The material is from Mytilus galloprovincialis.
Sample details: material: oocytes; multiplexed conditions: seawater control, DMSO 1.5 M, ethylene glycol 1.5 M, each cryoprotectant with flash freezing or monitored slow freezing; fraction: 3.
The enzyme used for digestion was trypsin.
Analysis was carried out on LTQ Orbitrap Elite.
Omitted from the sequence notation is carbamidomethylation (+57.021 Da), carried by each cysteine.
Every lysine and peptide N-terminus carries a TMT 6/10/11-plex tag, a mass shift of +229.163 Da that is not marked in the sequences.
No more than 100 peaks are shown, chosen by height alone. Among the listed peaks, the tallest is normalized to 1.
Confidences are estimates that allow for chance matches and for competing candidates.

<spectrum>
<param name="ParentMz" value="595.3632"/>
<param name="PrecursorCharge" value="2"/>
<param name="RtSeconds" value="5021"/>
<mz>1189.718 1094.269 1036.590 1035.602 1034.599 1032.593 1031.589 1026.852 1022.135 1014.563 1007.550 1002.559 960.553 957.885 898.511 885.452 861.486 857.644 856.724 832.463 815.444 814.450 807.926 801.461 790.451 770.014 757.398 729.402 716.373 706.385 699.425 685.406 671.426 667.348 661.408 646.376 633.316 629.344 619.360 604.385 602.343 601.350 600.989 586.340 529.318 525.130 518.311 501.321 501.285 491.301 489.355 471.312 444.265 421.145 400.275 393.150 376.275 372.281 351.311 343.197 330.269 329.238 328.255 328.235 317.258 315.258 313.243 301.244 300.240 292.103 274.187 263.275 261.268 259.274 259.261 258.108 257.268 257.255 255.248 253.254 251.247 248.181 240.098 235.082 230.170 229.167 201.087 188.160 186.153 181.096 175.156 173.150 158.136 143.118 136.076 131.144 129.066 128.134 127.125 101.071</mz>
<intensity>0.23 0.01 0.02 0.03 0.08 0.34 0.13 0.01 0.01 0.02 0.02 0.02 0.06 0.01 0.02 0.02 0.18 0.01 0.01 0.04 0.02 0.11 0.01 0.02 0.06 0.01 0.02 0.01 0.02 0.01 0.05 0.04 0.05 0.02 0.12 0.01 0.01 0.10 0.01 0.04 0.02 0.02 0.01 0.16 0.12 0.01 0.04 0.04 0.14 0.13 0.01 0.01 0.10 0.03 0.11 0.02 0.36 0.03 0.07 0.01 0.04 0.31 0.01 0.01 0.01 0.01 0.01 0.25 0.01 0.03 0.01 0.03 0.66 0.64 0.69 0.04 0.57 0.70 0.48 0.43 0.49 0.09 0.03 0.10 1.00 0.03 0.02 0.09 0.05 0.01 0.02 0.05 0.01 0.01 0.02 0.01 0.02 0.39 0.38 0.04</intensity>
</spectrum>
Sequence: VAEGIDK (prob. 0.98)
Modifications: only the fixed ones
Formula: C47[13C]8H94N10[15N]2O16
Error: -0.1 ppm
Bonds covered: 6 of 6
Observed mass: 1188.712 Da
Assignments: tag reporter (127.125); tag reporter (128.134); tag reporter (131.144); intact tag (230.170); a1 (301.244); b1 (329.238); a2 (372.281); y1 (376.275); b2 (400.275); y2 (491.301); a3 (501.321); b3 (529.318); b4 (586.340); y3 (604.385); y4 (661.408); a5 (671.426); b5 (699.425); y5 (790.451); b6 (814.450); y6 (861.486); prec (1189.718)